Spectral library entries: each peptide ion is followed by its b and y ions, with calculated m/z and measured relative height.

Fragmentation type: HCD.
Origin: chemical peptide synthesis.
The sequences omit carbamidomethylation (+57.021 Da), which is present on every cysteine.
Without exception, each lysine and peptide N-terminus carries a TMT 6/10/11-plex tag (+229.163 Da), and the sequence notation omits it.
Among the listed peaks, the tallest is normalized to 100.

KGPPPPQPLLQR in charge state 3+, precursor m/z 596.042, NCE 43
```
175.119 : 20 [y(1)]
294.218 : 14 [b(1)++]
303.178 : 4 [y(2)]
322.728 : 100 [b(2)++]
371.255 : 74 [b(3)++]
416.262 : 5 [y(3)]
419.781 : 7 [b(4)++]
468.308 : 3 [b(5)++]
474.785 : 6 [y(8)++]
529.346 : 3 [y(4)]
580.863 : 23 [b(7)++]
587.428 : 8 [b(1)]
626.398 : 26 [y(5)]
644.450 : 9 [b(2)]
685.932 : 1 [b(9)++]
741.502 : 2 [b(3)]
754.457 : 3 [y(6)]
851.510 : 26 [y(7)]
948.562 : 22 [y(8)]
1045.615 : 11 [y(9)]
1142.668 : 3 [y(10)]
1160.719 : 1 [b(7)]
1199.690 : 6 [y(11)]
```

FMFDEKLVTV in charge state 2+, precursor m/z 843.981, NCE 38
```
219.134 : 6 [y(2)]
377.239 : 58 [b(1)]
508.279 : 36 [b(2)]
628.841 : 81 [b(6)++]
655.348 : 18 [b(3)]
685.383 : 100 [b(7)++]
734.917 : 75 [b(8)++]
770.374 : 66 [b(4)]
785.441 : 25 [b(9)++]
788.544 : 15 [y(5)]
899.417 : 21 [b(5)]
917.587 : 24 [y(6)]
1032.614 : 7 [y(7)]
1179.682 : 9 [y(8)]
1256.675 : 2 [b(6)]
1310.723 : 13 [y(9)]
```

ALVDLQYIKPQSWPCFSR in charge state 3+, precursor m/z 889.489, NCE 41
```
175.119 : 20 [y(1)]
262.151 : 6 [y(2)]
301.207 : 54 [b(1)]
409.219 : 7 [y(3)]
414.291 : 49 [b(2)]
513.360 : 25 [b(3)]
569.250 : 2 [y(4)]
628.387 : 100 [b(4)]
666.303 : 32 [y(5)]
741.471 : 24 [b(5)]
751.971 : 23 [b(9)++]
761.395 : 7 [y(10)++]
817.937 : 3 [y(11)++]
852.382 : 6 [y(6)]
869.529 : 38 [b(6)]
908.043 : 3 [b(12)++]
939.414 : 6 [y(7)]
1032.593 : 15 [b(7)]
1067.473 : 4 [y(8)]
1145.677 : 6 [b(8)]
1164.526 : 44 [y(9)]
1521.783 : 5 [y(10)]
```

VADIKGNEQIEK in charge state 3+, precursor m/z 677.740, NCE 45
```
329.239 : 35 [b(1)]
376.276 : 40 [y(1)]
400.276 : 15 [b(2)]
493.326 : 5 [b(5)++]
505.318 : 29 [y(2)]
515.303 : 100 [b(3)]
521.837 : 2 [b(6)++]
578.858 : 9 [b(7)++]
618.402 : 14 [y(3)]
628.387 : 17 [b(4)]
643.379 : 13 [b(8)++]
702.417 : 2 [y(8)++]
707.409 : 12 [b(9)++]
746.461 : 8 [y(4)]
758.959 : 5 [y(9)++]
875.504 : 6 [y(5)]
985.645 : 2 [b(5)]
989.547 : 4 [y(6)]
1046.568 : 12 [y(7)]
```

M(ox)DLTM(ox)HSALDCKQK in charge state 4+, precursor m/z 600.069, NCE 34
```
376.276 : 7 [y(1)]
431.300 : 4 [y(3)++]
492.233 : 13 [b(2)]
495.733 : 11 [b(6)++]
504.334 : 4 [y(2)]
511.315 : 41 [y(4)++]
515.625 : 26 [y(9)+++]
539.249 : 17 [b(7)++]
564.637 : 9 [y(10)+++]
568.829 : 52 [y(5)++]
574.768 : 4 [b(8)++]
598.320 : 4 [y(11)+++]
605.317 : 7 [b(3)]
625.371 : 43 [y(6)++]
636.015 : 7 [y(12)+++]
660.889 : 80 [y(7)++]
688.823 : 2 [b(10)++]
704.405 : 100 [y(8)++]
706.364 : 11 [b(4)]
772.935 : 26 [y(9)++]
846.452 : 2 [y(10)++]
853.400 : 9 [b(5)]
```

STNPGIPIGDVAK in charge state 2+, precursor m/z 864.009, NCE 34
```
317.202 : 13 [b(1)]
376.276 : 22 [y(1)]
418.250 : 14 [b(2)]
447.313 : 17 [y(2)]
464.787 : 5 [y(7)++]
532.293 : 51 [b(3)]
546.381 : 35 [y(3)]
598.366 : 4 [y(10)++]
629.346 : 4 [b(4)]
661.408 : 4 [y(4)]
686.367 : 38 [b(5)]
718.430 : 18 [y(5)]
799.451 : 72 [b(6)]
831.514 : 3 [y(6)]
896.504 : 2 [b(7)]
928.567 : 100 [y(7)]
1009.588 : 5 [b(8)]
1041.651 : 4 [y(8)]
1098.672 : 5 [y(9)]
1181.636 : 9 [b(10)]
1195.725 : 24 [y(10)]
1280.705 : 2 [b(11)]
1309.768 : 3 [y(11)]
1351.742 : 2 [b(12)]
1410.815 : 1 [y(12)]
```

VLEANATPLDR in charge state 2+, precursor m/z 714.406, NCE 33
```
175.119 : 100 [y(1)]
290.146 : 4 [y(2)]
329.239 : 65 [b(1)]
442.323 : 24 [b(2)]
500.283 : 17 [y(4)]
571.365 : 32 [b(3)]
601.330 : 6 [y(5)]
642.402 : 15 [b(4)]
672.367 : 6 [y(6)]
756.445 : 17 [b(5)]
786.410 : 7 [y(7)]
827.482 : 17 [b(6)]
857.448 : 20 [y(8)]
928.530 : 25 [b(7)]
986.490 : 15 [y(9)]
1099.574 : 31 [y(10)]
1138.667 : 2 [b(9)]
1253.694 : 17 [b(10)]
```

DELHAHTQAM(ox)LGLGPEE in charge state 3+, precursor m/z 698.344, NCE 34
```
148.060 : 14 [y(1)]
277.103 : 8 [y(2)]
345.197 : 18 [b(1)]
362.695 : 7 [b(4)++]
374.156 : 59 [y(3)]
398.214 : 5 [b(5)++]
431.177 : 29 [y(4)]
466.743 : 22 [b(6)++]
474.240 : 18 [b(2)]
517.267 : 25 [b(7)++]
544.261 : 2 [y(5)]
581.296 : 59 [b(8)++]
587.324 : 20 [b(3)]
601.283 : 2 [y(6)]
616.815 : 100 [b(9)++]
690.332 : 78 [b(10)++]
724.383 : 34 [b(4)]
746.874 : 15 [b(11)++]
775.385 : 45 [b(12)++]
795.420 : 34 [b(5)]
831.927 : 7 [b(13)++]
860.438 : 8 [b(14)++]
932.479 : 12 [b(6)]
1033.526 : 2 [b(7)]
1161.585 : 2 [b(8)]
1232.622 : 1 [b(9)]
```

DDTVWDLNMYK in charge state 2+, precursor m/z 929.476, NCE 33
```
345.197 : 43 [b(1)]
376.276 : 75 [y(1)]
460.224 : 100 [b(2)]
539.339 : 49 [y(2)]
561.272 : 53 [b(3)]
660.340 : 72 [b(4)]
670.380 : 28 [y(3)]
784.422 : 29 [y(4)]
846.419 : 23 [b(5)]
897.507 : 70 [y(5)]
961.446 : 87 [b(6)]
1012.534 : 32 [y(6)]
1074.531 : 21 [b(7)]
1188.573 : 26 [b(8)]
1198.613 : 42 [y(7)]
1319.614 : 16 [b(9)]
1398.729 : 17 [y(9)]
1482.677 : 12 [b(10)]
1513.756 : 12 [y(10)]
```

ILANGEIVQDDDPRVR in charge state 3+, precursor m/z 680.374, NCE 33
```
175.119 : 4 [y(1)]
264.174 : 100 [y(4)++]
274.187 : 1 [y(2)]
321.688 : 5 [y(5)++]
343.254 : 4 [b(1)]
379.201 : 4 [y(6)++]
456.338 : 3 [b(2)]
500.744 : 1 [y(8)++]
527.341 : 12 [y(4)]
550.278 : 1 [y(9)++]
606.820 : 2 [y(10)++]
641.418 : 3 [b(4)]
642.368 : 1 [y(5)]
698.440 : 4 [b(5)]
757.395 : 1 [y(6)]
827.482 : 15 [b(6)]
848.934 : 2 [y(15)++]
872.422 : 1 [y(7)]
883.468 : 2 [b(14)++]
933.002 : 1 [b(15)++]
940.567 : 6 [b(7)]
1000.481 : 2 [y(8)]
1039.635 : 3 [b(8)]
1099.549 : 1 [y(9)]
1282.720 : 2 [b(10)]
1397.747 : 2 [b(11)]
1512.774 : 10 [b(12)]
```

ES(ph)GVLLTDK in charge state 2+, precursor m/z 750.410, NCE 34
```
359.213 : 32 [b(1)]
376.276 : 100 [y(1)]
459.297 : 8 [y(6)++]
491.303 : 15 [y(2)]
526.211 : 8 [b(2)]
583.233 : 2 [b(3)]
592.350 : 27 [y(3)]
682.301 : 12 [b(4)]
705.434 : 25 [y(4)]
795.385 : 9 [b(5)]
818.518 : 22 [y(5)]
908.469 : 4 [b(6)]
917.587 : 2 [y(6)]
974.608 : 18 [y(7)]
1124.544 : 5 [b(8)]
1141.607 : 2 [y(8)]
```

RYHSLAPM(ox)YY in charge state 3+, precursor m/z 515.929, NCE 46
```
182.081 : 17 [y(1)]
193.639 : 3 [b(1)++]
343.700 : 15 [b(3)++]
345.145 : 4 [y(2)]
386.271 : 7 [b(1)]
387.216 : 74 [b(4)++]
443.758 : 94 [b(5)++]
479.277 : 100 [b(6)++]
527.803 : 9 [b(7)++]
549.335 : 5 [b(2)]
686.394 : 6 [b(3)]
773.426 : 15 [b(4)]
886.510 : 10 [b(5)]
957.547 : 9 [b(6)]
```

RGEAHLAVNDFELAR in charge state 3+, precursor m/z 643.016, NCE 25
```
175.119 : 13 [y(1)]
246.156 : 3 [y(2)]
286.671 : 2 [b(3)++]
322.190 : 4 [b(4)++]
359.240 : 10 [y(3)]
390.719 : 67 [b(5)++]
447.261 : 85 [b(6)++]
482.780 : 100 [b(7)++]
488.283 : 5 [y(4)]
532.314 : 48 [b(8)++]
572.335 : 7 [b(3)]
574.309 : 4 [y(10)++]
589.336 : 22 [b(9)++]
635.351 : 34 [y(5)]
646.849 : 57 [b(10)++]
678.357 : 5 [y(12)++]
720.383 : 6 [b(11)++]
750.378 : 14 [y(6)]
771.389 : 3 [y(14)++]
780.431 : 16 [b(5)]
784.905 : 22 [b(12)++]
841.447 : 10 [b(13)++]
864.421 : 45 [y(7)]
876.965 : 11 [b(14)++]
893.515 : 2 [b(6)]
963.489 : 40 [y(8)]
1034.526 : 51 [y(9)]
1147.611 : 12 [y(10)]
```

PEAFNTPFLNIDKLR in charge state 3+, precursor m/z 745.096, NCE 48
```
175.119 : 67 [y(1)]
288.203 : 11 [y(2)]
323.234 : 26 [y(3)++]
327.223 : 3 [b(1)]
380.748 : 3 [y(4)++]
437.290 : 1 [y(5)++]
456.266 : 100 [b(2)]
494.311 : 1 [y(6)++]
527.303 : 97 [b(3)]
550.853 : 2 [y(7)++]
645.461 : 29 [y(3)]
672.914 : 3 [y(9)++]
674.371 : 50 [b(4)]
788.414 : 40 [b(5)]
873.572 : 3 [y(5)]
889.462 : 13 [b(6)]
987.615 : 6 [y(6)]
1100.699 : 5 [y(7)]
1133.583 : 1 [b(8)]
1247.767 : 2 [y(8)]
1344.820 : 6 [y(9)]
```